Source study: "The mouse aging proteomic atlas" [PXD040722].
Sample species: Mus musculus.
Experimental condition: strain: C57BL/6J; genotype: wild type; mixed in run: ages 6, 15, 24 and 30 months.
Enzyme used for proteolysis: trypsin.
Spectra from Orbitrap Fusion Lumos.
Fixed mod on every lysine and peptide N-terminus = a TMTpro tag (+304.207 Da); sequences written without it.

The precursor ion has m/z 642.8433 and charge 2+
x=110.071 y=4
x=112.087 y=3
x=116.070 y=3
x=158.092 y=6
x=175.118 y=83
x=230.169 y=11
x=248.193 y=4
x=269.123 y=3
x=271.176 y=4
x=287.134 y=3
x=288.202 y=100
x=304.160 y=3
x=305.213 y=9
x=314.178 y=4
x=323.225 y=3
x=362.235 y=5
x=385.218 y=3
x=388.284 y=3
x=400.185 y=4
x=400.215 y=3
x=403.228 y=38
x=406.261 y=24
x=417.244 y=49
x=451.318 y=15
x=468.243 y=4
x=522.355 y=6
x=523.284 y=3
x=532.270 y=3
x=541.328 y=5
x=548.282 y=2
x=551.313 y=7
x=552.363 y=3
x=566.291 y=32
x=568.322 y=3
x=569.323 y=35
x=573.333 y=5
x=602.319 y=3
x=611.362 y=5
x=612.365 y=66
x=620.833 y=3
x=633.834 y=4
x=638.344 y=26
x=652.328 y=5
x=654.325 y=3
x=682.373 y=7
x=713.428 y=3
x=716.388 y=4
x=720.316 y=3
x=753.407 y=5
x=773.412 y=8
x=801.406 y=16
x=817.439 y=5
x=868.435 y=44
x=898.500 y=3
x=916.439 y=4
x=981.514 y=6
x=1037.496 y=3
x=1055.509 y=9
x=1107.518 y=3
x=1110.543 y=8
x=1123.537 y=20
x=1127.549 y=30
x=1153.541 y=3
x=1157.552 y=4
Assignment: M(diox)TLADIER
Match confidence: probable
Also possible: -
Elemental formula: C47[13C]7H94N12[15N]2O19S | Share of listed intensity explained: 30% | Protein match: Electrogenic aspartate/glutamate antiporter SLC25A13, mitochondrial (Slc25a13, Q9QXX4) | Protein's organism: Mus musculus | Precursor neutral mass: 1283.672 Da
Peaks accounted for:
y1: 175.118
y2: 304.160
y3: 417.244
y4: 532.270
y6: 716.388
y7: 817.439
b1: 468.243
b3: 682.373
b4: 753.407
b5: 868.435
b6: 981.514
y1-NH3: 158.092
y2-NH3: 287.134
y3-NH3: 400.215
prec-H2O^2+: 633.834
immonium R-NH3: 112.087
whole tag: 305.213